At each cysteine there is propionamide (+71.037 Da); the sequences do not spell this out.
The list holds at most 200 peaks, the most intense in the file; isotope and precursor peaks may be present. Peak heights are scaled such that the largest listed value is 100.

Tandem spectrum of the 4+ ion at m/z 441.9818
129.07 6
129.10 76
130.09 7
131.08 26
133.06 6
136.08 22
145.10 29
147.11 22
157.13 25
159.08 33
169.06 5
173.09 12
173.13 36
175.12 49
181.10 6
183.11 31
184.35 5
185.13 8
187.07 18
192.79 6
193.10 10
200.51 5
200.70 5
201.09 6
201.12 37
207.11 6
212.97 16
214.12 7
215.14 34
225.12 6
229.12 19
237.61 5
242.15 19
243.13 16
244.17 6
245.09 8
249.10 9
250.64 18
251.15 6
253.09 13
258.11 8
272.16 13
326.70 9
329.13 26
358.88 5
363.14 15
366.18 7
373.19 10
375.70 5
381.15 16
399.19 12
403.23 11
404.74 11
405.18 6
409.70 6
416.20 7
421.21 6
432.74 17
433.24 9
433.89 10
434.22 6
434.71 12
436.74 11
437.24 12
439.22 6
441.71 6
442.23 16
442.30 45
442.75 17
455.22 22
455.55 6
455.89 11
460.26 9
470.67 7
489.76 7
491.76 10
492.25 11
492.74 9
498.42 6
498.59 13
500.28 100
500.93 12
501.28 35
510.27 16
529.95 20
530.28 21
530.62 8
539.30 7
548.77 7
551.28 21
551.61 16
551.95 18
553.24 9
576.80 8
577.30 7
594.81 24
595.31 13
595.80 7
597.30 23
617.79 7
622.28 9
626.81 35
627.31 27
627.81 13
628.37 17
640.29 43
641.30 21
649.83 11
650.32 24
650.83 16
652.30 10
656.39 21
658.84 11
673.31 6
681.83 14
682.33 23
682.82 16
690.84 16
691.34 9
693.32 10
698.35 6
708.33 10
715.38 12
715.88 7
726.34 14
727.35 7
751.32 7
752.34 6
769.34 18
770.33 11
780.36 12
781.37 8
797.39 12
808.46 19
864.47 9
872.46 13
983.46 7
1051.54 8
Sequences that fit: {"LSAIQHDQPM(ox)KPLDR": 0.99}
Error: -0.4 ppm; Share of listed intensity explained: 34%; Measured neutral mass: 1763.898 Da; Order not shown by the fragments: H6-Q8, P9-M10, L13-D14
Assignments: 173.13 is a2; 175.12 is y1; 183.11 is b2-H2O; 201.12 is b2; 244.17 is a3; 250.64 is y4^2+; 251.15 is y4^2+ iso1; 272.16 is b3; 373.19 is int PM(ox)K; 381.15 is int QHD; 403.23 is y3; 404.74 is y7-CH4SO^2+; 436.74 is y7^2+; 437.24 is y7^2+ iso1; 491.76 is y8-H2O^2+; 492.25 is y8-NH3^2+; 498.59 is y12^3+; 500.28 is y4; 551.28 is y14^3+; 551.61 is y14^3+ iso1; 551.95 is y14^3+ iso2; 594.81 is y10-CH4SO^2+; 595.31 is y10-CH4SO^2+ iso1; 626.81 is y10^2+; 627.31 is y10^2+ iso1; 627.81 is y10^2+ iso2; 628.37 is y5; 658.84 is y11-CH4SO^2+; 681.83 is y11-H2O^2+; 682.33 is y11-NH3^2+; 690.84 is y11^2+; 691.34 is y11^2+ iso1; 698.35 is int PM(ox)KPLD; 808.46 is y7-CH4SO; 872.46 is y7

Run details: Species: Bos taurus. Conditions of this sample: strain: German Holstein; material: kidney cortex and medulla; medium: total mixed ration, 15% crude protein. Proteolysis: trypsin. Instrument used: Q Exactive HF.